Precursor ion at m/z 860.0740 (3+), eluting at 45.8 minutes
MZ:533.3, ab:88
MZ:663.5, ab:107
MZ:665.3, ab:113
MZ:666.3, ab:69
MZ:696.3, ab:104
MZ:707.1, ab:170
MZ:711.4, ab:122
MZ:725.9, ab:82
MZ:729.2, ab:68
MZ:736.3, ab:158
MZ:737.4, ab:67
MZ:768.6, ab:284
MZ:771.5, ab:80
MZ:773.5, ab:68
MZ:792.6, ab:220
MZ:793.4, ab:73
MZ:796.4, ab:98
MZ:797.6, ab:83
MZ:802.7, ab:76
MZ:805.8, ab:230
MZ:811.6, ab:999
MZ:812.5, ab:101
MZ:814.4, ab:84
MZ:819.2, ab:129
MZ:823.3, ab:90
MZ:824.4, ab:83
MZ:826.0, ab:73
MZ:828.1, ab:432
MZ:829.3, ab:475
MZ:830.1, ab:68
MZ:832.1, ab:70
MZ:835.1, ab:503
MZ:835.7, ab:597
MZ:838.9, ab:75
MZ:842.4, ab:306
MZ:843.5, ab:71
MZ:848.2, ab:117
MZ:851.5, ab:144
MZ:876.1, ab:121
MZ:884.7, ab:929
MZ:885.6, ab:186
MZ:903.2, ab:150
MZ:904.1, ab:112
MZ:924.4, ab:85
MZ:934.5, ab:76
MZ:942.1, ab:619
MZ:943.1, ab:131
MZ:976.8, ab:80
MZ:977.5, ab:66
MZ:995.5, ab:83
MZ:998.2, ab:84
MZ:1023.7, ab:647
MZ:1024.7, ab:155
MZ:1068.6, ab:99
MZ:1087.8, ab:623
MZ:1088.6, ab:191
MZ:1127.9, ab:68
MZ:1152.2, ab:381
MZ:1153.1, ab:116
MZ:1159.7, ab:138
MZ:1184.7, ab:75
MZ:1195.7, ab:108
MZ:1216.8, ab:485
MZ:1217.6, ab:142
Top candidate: LHIDMTPFLKESGNALDYQEEAG
Est. probability: 0.99
Molecular formula: C113H172N28O39S; Theoretical neutral mass: 2577.2057 Da; Mass error: -2.2 ppm; Intensity explained: 56%; Backbone bonds with an ion: 13 of 22; Precursor neutral mass: 2577.200 Da; Specificity: one end was not made by the enzyme; Order not fixed by the main ion series: L1-T6, P7-L9, K10-E11, G13-N14
Annotated peaks:
MZ:533.3, ab:88, label:y5
MZ:663.5, ab:107, label:b11²⁺
MZ:665.3, ab:113, label:?
MZ:666.3, ab:69, label:?
MZ:696.3, ab:104, label:y6
MZ:707.1, ab:170, label:b12²⁺
MZ:711.4, ab:122, label:b6
MZ:725.9, ab:82, label:?
MZ:729.2, ab:68, label:?
MZ:736.3, ab:158, label:?
MZ:737.4, ab:67, label:?
MZ:768.6, ab:284, label:b20³⁺
MZ:771.5, ab:80, label:?
MZ:773.5, ab:68, label:?
MZ:792.6, ab:220, label:b14²⁺
MZ:793.4, ab:73, label:?
MZ:796.4, ab:98, label:?
MZ:797.6, ab:83, label:?
MZ:802.7, ab:76, label:?
MZ:805.8, ab:230, label:?
MZ:811.6, ab:999, label:b21³⁺ or y7
MZ:812.5, ab:101, label:?
MZ:814.4, ab:84, label:?
MZ:819.2, ab:129, label:?
MZ:823.3, ab:90, label:?
MZ:824.4, ab:83, label:?
MZ:826.0, ab:73, label:?
MZ:828.1, ab:432, label:b15²⁺
MZ:829.3, ab:475, label:?
MZ:830.1, ab:68, label:?
MZ:832.1, ab:70, label:?
MZ:835.1, ab:503, label:b22³⁺
MZ:835.7, ab:597, label:?
MZ:838.9, ab:75, label:?
MZ:842.4, ab:306, label:?
MZ:843.5, ab:71, label:?
MZ:848.2, ab:117, label:?
MZ:851.5, ab:144, label:?
MZ:876.1, ab:121, label:?
MZ:884.7, ab:929, label:b16²⁺
MZ:885.6, ab:186, label:?
MZ:903.2, ab:150, label:?
MZ:904.1, ab:112, label:?
MZ:924.4, ab:85, label:y8
MZ:934.5, ab:76, label:y17²⁺
MZ:942.1, ab:619, label:b17²⁺
MZ:943.1, ab:131, label:?
MZ:976.8, ab:80, label:?
MZ:977.5, ab:66, label:y9-H2O
MZ:995.5, ab:83, label:y9
MZ:998.2, ab:84, label:?
MZ:1023.7, ab:647, label:b18²⁺
MZ:1024.7, ab:155, label:?
MZ:1068.6, ab:99, label:b9
MZ:1087.8, ab:623, label:b19²⁺
MZ:1088.6, ab:191, label:?
MZ:1127.9, ab:68, label:?
MZ:1152.2, ab:381, label:b20²⁺
MZ:1153.1, ab:116, label:?
MZ:1159.7, ab:138, label:?
MZ:1184.7, ab:75, label:?
MZ:1195.7, ab:108, label:?
MZ:1216.8, ab:485, label:b21²⁺
MZ:1217.6, ab:142, label:?

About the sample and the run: Synthetic tryptic peptides representing human proteins were made in pools of about 1,000 peptides and measured by LC-MS/MS. Runs differ by peptide pool and by fragmentation method (HCD, CID, ETD, EThCD), to build a spectral library for deep-learning spectrum prediction. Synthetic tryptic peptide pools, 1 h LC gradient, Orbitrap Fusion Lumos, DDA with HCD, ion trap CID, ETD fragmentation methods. Fragmentation: CID. Fragment m/z values are accurate only to about 0.5. Origin: chemical peptide synthesis.